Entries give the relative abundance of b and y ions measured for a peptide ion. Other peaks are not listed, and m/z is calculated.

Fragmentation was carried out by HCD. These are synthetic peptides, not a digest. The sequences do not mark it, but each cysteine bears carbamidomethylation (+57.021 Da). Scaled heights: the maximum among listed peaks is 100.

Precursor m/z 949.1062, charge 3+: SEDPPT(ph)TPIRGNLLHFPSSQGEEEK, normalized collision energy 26
147.113	6.8 <y1>
217.082	6.8 <b2>
276.155	11.4 <y2>
332.109	18.2 <b3>
569.257	9.1 <y10^2>
591.262	4.5 <y5>
637.786	13.6 <y11^2>
786.377	6.8 <b14^2>
836.402	15.9 <y15^2>
854.906	29.6 <b15^2>
914.453	18.2 <y16^2>
928.441	38.7 <b16^2>
990.437	100.0 <y9>
1019.521	36.4 <y18^2>
1137.506	29.6 <y10>
1209.078	11.4 <y21^2>
1221.060	6.8 <b22^2>
1257.605	6.8 <y22^2>
1274.565	13.6 <y11>
1571.746	6.8 <b14>

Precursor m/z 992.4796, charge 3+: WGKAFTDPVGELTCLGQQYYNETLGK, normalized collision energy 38
147.113	29.0 <y1>
204.134	100.0 <y2>
222.124	5.0 <b4^2>
317.218	53.0 <y3>
372.203	14.0 <b3>
418.266	61.0 <y4>
443.240	30.0 <b4>
452.222	14.0 <b8^2>
530.267	9.0 <b10^2>
547.309	31.0 <y5>
590.309	24.0 <b5>
594.788	7.0 <b11^2>
661.352	38.0 <y6>
691.356	16.0 <b6>
806.383	56.0 <b7>
824.415	43.0 <y7>
903.436	6.0 <b8>
987.478	35.0 <y8>
1002.504	19.0 <b9>
1059.526	11.0 <b10>
1115.537	12.0 <y9>
1188.568	24.0 <b11>
1300.617	18.0 <y11>

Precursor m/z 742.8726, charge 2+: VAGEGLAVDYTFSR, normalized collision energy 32
171.113	38.0 <b2>
175.119	9.0 <y1>
228.134	25.0 <b3>
262.151	7.0 <y2>
357.177	13.0 <b4>
409.219	8.0 <y3>
414.198	4.0 <b5>
510.267	14.0 <y4>
527.282	6.0 <b6>
598.320	5.0 <b7>
629.309	1.0 <y11^2>
673.330	53.0 <y5>
788.357	57.0 <y6>
887.426	62.0 <y7>
958.463	100.0 <y8>
1071.547	17.0 <y9>
1128.568	49.0 <y10>
1257.611	5.0 <y11>
1314.632	21.0 <y12>
1385.670	5.0 <y13>

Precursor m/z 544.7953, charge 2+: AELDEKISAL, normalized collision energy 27
132.102	27.0 <y1>
201.087	100.0 <b2>
203.139	16.0 <y2>
290.171	5.0 <y3>
314.171	10.0 <b3>
403.255	2.0 <y4>
429.198	4.0 <b4>
443.729	1.0 <b8^2>
444.755	19.0 <y8^2>
479.248	2.0 <b9^2>
509.277	13.0 <y9^2>
531.350	13.0 <y5>
558.241	5.0 <b5>
660.393	31.0 <y6>
775.420	66.0 <y7>
799.420	10.0 <b7>
886.452	12.0 <b8>
888.504	80.0 <y8>
957.489	18.0 <b9>
1017.546	2.0 <y9>

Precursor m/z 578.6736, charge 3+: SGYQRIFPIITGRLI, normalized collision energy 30
132.102	2.0 <y1>
145.061	3.0 <b2>
245.186	1.0 <y2>
280.182	3.0 <y5^2>
296.646	6.0 <b5^2>
308.124	1.0 <b3>
336.724	4.0 <y6^2>
353.188	5.0 <b6^2>
426.722	14.0 <b7^2>
441.792	20.0 <y8^2>
458.309	28.0 <y4>
475.248	51.0 <b8^2>
515.326	3.0 <y9^2>
531.790	7.0 <b9^2>
559.356	87.0 <y5>
588.332	1.0 <b10^2>
592.284	14.0 <b5>
649.919	3.0 <y11^2>
672.440	100.0 <y6>
705.368	21.0 <b6>
713.948	7.0 <y12^2>
785.524	18.0 <y7>
795.480	6.0 <y13^2>
823.991	3.0 <y14^2>
852.436	49.0 <b7>
882.577	37.0 <y8>
1029.646	2.0 <y9>
1062.573	21.0 <b9>
1175.657	2.0 <b10>